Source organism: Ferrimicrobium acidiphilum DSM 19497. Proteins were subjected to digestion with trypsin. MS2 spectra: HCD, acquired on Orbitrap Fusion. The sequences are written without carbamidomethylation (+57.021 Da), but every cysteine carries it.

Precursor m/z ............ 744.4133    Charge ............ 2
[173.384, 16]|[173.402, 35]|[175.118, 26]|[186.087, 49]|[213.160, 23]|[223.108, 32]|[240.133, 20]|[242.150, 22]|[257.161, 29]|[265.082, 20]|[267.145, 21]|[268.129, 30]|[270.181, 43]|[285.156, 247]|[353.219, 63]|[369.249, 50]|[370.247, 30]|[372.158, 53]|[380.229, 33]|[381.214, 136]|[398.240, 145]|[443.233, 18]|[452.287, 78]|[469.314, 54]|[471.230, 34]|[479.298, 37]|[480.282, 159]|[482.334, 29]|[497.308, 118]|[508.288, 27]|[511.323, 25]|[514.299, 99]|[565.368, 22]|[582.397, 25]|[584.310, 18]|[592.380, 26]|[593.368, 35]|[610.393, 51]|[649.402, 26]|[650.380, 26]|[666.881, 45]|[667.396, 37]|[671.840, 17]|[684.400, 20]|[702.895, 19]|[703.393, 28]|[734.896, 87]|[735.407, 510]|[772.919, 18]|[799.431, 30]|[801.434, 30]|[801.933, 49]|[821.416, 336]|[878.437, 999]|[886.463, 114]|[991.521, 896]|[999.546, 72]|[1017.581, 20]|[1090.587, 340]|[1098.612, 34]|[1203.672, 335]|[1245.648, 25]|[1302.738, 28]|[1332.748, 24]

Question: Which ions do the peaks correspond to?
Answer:
175.118 y1+
508.288 y4+
821.416 y7+
878.437 y8+
991.521 y9+
1090.587 y10+
1203.672 y11+
1302.738 y12+
186.087 b2+
285.156 b3+
398.240 b4+
497.308 b5+
610.393 b6+
267.145 b3-H2O+
268.129 b3-NH3+
380.229 b4-H2O+
381.214 b4-NH3+
479.298 b5-H2O+
480.282 b5-NH3+
592.380 b6-H2O+
593.368 b6-NH3+
649.402 b7-H2O+
257.161 a3+
370.247 a4+
469.314 a5+
582.397 a6+
735.407 p-H2O++
213.160 int(VL)
270.181 int(GVL)
369.249 int(GVLV)

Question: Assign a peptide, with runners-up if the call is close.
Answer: QGVLVLGPSESFVR (prob. 99%)

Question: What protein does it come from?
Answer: Helicase IV (helD, A0A0D8FYP0), residues 248 to 261.